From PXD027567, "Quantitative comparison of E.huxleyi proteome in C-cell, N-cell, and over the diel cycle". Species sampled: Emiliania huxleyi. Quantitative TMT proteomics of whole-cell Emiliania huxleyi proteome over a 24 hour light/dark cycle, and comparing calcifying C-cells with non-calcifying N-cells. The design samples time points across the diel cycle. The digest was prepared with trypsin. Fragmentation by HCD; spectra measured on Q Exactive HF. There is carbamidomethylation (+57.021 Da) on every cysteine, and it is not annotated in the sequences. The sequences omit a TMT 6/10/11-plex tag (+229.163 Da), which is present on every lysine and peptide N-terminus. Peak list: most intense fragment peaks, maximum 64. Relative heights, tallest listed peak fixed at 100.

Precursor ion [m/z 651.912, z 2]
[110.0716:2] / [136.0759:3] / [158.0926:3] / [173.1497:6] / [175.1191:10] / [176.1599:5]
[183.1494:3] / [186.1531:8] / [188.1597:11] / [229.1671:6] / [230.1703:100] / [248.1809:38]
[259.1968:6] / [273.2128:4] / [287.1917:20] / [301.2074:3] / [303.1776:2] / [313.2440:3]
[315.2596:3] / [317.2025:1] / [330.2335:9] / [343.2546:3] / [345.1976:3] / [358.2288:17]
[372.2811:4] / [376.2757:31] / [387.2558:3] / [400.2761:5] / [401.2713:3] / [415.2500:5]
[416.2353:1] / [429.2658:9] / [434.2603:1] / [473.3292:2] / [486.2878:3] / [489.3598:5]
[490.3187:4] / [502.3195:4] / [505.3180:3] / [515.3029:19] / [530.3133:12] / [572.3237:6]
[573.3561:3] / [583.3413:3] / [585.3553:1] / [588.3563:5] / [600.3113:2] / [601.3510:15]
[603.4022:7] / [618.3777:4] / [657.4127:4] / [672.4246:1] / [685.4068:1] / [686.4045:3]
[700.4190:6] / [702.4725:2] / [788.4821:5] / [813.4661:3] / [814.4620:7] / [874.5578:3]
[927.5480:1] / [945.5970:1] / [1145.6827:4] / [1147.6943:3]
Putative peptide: GAATAVNLK [confident]
Explained intensity: 57%
Cleavages seen: 8 of 8
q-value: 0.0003
Measured neutral mass: 1301.809 Da
Order not fixed by the main ion series: none
Interpreted peaks: y(1) +K at 376.2757, y(2) +L at 489.3598, y(3) +N at 603.4022, y(4) +V at 702.4725, y(5)++ +A at 387.2558, y(6) +T at 874.5578, y(7) +A at 945.5970, b(1) +G at 287.1917, b(2) +A at 358.2288, b(3) +A at 429.2658, b(4) +T at 530.3133, b(5) +A at 601.3510, b(6) +V at 700.4190, b(7) +N at 814.4620, b(8) +L at 927.5480, b(5)-H2O at 583.3413, a(1) at 259.1968, a(2) at 330.2335, a(3) at 401.2713, a(4) at 502.3195, a(5) at 573.3561, a(6) at 672.4246, tag ion at 230.1703